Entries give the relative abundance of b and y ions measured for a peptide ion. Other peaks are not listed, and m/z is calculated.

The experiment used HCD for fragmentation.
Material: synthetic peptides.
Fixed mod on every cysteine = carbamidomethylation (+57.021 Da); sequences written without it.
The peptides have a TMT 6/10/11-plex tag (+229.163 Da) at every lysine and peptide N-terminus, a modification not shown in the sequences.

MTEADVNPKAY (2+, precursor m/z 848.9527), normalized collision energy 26
  m=361.211 h=17 "b1"
  m=462.258 h=8 "b2"
  m=591.301 h=16 "b3"
  m=662.338 h=7 "b4"
  m=707.429 h=51 "y4"
  m=722.897 h=52 "b9++"
  m=758.416 h=100 "b10++"
  m=777.365 h=56 "b5"
  m=821.472 h=24 "y5"
  m=876.433 h=20 "b6"
  m=920.540 h=42 "y6"
  m=990.476 h=38 "b7"
  m=1035.567 h=12 "y7"
  m=1106.604 h=18 "y8"
  m=1235.647 h=6 "y9"
  m=1336.695 h=18 "y10"

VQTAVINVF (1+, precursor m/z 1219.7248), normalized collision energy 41
  m=329.239 h=59 "b1"
  m=457.297 h=72 "b2"
  m=558.345 h=87 "b3"
  m=629.382 h=100 "b4"
  m=728.450 h=33 "b5"
  m=841.534 h=6 "b6"
  m=955.577 h=4 "b7"

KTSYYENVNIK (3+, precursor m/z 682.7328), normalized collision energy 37
  m=294.218 h=6 "b1++"
  m=344.742 h=9 "b2++"
  m=376.276 h=76 "y1"
  m=388.258 h=32 "b3++"
  m=469.789 h=44 "b4++"
  m=489.360 h=37 "y2"
  m=551.321 h=39 "b5++"
  m=587.428 h=8 "b1"
  m=603.403 h=81 "y3"
  m=615.842 h=82 "b6++"
  m=672.864 h=100 "b7++"
  m=688.476 h=4 "b2"
  m=702.471 h=20 "y4"
  m=722.398 h=25 "b8++"
  m=775.508 h=8 "b3"
  m=779.419 h=21 "b9++"
  m=816.514 h=24 "y5"
  m=835.961 h=4 "b10++"
  m=938.571 h=16 "b4"
  m=945.557 h=57 "y6"
  m=1101.635 h=7 "b5"
  m=1108.620 h=8 "y7"
  m=1230.677 h=9 "b6"
  m=1271.683 h=3 "y8"
  m=1344.720 h=11 "b7"
  m=1358.715 h=2 "y9"
  m=1443.788 h=2 "b8"
  m=1459.763 h=2 "y10"
  m=1557.831 h=2 "b9"

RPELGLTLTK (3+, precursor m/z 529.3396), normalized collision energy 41
  m=193.639 h=4 "b1++"
  m=306.687 h=30 "b3++"
  m=363.229 h=4 "b4++"
  m=376.276 h=45 "y1"
  m=386.271 h=13 "b1"
  m=391.740 h=30 "b5++"
  m=448.282 h=16 "b6++"
  m=477.323 h=100 "y2"
  m=498.806 h=29 "b7++"
  m=555.348 h=9 "b8++"
  m=590.407 h=40 "y3"
  m=605.871 h=3 "b9++"
  m=612.367 h=7 "b3"
  m=691.455 h=32 "y4"
  m=725.451 h=1 "b4"
  m=782.472 h=17 "b5"
  m=804.539 h=3 "y5"
  m=861.561 h=6 "y6"
  m=895.556 h=9 "b6"
  m=974.645 h=3 "y7"
  m=996.604 h=9 "b7"
  m=1109.688 h=3 "b8"
  m=1200.740 h=4 "y9"

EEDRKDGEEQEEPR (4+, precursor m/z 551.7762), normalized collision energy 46
  m=175.119 h=49 "y1"
  m=272.172 h=100 "y2"
  m=359.213 h=10 "b1"
  m=372.885 h=4 "b5+++"
  m=380.195 h=7 "b4++"
  m=411.228 h=13 "b6+++"
  m=430.235 h=4 "b7+++"
  m=488.255 h=12 "b2"
  m=516.263 h=15 "b9+++"
  m=530.257 h=8 "y4"
  m=558.949 h=6 "b10+++"
  m=601.964 h=4 "b11+++"
  m=603.282 h=13 "b3"
  m=616.338 h=3 "b6++"
  m=658.315 h=6 "y5"
  m=723.357 h=3 "y10++"
  m=773.891 h=5 "b9++"
  m=973.422 h=9 "y8"

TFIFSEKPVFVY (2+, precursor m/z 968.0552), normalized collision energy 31
  m=331.218 h=16 "b1"
  m=478.286 h=18 "b2"
  m=591.370 h=25 "b3"
  m=624.339 h=6 "y5"
  m=656.389 h=53 "b7++"
  m=704.916 h=9 "b8++"
  m=738.439 h=14 "b4"
  m=754.450 h=61 "b9++"
  m=825.471 h=9 "b5"
  m=827.984 h=100 "b10++"
  m=877.518 h=74 "b11++"
  m=954.513 h=19 "b6"
  m=981.597 h=20 "y6"
  m=1110.640 h=6 "y7"
  m=1197.672 h=14 "y8"
  m=1311.771 h=14 "b7"
  m=1344.740 h=21 "y9"
  m=1457.824 h=7 "y10"
  m=1507.892 h=3 "b9"
  m=1604.893 h=7 "y11"

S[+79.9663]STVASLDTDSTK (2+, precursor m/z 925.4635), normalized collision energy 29
  m=376.276 h=37 "y1"
  m=397.169 h=33 "b1"
  m=477.323 h=16 "y2"
  m=484.201 h=4 "b2"
  m=564.355 h=100 "y3"
  m=585.248 h=3 "b3"
  m=679.382 h=9 "y4"
  m=684.317 h=11 "b4"
  m=755.354 h=22 "b5"
  m=780.430 h=59 "y5"
  m=895.457 h=26 "y6"
  m=1008.541 h=17 "y7"
  m=1070.497 h=17 "b8"
  m=1095.573 h=29 "y8"
  m=1166.610 h=40 "y9"
  m=1265.679 h=9 "y10"
  m=1286.571 h=10 "b10"
  m=1366.726 h=9 "y11"
  m=1453.758 h=15 "y12"